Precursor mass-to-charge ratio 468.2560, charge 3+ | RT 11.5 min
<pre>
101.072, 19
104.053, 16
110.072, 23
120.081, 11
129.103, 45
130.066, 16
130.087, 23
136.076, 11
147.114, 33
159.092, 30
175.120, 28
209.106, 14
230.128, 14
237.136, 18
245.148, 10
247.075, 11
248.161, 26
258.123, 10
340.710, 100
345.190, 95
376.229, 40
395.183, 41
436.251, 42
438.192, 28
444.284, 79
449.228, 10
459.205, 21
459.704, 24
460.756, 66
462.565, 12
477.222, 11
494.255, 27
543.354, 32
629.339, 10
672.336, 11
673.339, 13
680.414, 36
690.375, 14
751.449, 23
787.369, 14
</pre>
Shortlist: {"GAQGGYVLGREPAK": "toss-up, 60%"}
Peaks accounted for:
- a2, 101.072
- y1-H2O, 129.103
- y1-NH3, 130.087
- immonium Y, 136.076
- y1, 147.114
- y12-NH3²⁺, 629.339

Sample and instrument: In terms of species, the sample is from Acididesulfobacillus acetoxydans. The sample: strain: DSM 29876; material: cells; medium: anoxic basal medium with glycerol and yeast extract; time: mid-exponential phase; treatment: sulfate as electron acceptor (20 mM sulfate). The enzyme used for digestion was trypsin. Setup: Orbitrap Exploris 480, HCD.